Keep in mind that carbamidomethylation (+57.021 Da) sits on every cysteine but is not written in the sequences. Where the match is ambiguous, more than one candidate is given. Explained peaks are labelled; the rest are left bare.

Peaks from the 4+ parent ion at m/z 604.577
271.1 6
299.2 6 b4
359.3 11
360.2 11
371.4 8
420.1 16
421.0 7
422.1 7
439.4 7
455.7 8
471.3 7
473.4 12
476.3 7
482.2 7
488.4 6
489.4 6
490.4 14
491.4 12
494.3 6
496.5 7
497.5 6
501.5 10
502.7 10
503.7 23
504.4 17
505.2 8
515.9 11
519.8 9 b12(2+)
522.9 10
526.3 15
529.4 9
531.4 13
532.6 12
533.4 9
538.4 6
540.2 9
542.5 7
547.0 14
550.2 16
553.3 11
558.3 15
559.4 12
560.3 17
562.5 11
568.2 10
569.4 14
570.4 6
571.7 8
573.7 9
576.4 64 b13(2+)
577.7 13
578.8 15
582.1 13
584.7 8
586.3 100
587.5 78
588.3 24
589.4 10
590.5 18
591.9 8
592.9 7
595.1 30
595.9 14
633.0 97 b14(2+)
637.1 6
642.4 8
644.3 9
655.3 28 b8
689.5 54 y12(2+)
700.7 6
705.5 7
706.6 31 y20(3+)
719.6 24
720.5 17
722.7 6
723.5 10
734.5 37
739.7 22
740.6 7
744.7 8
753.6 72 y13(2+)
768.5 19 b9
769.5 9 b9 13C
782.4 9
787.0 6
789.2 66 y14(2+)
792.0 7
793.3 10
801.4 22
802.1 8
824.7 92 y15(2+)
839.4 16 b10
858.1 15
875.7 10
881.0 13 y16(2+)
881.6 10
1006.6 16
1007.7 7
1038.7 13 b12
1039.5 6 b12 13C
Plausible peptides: {"AGAVN[Deamidated]AGLLAAQILSAFDEDLARK": "90%"}
Mods: deamidation on N5
Calculated monoisotopic mass: 2414.2805 Da
Backbone bonds with an ion: 8 of 23
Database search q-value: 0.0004
Species: Bacillus subtilis

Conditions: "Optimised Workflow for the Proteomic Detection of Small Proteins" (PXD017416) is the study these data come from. Sample source (organism): Bacillus subtilis subsp. subtilis str. 168. Sample details: strain: 168 trp+; material: cells (intracellular proteins); extract: Lys-C digest; method: LTQ Orbitrap Elite, CID. Fragmentation = CID. Fragment m/z values are accurate only to about 0.5.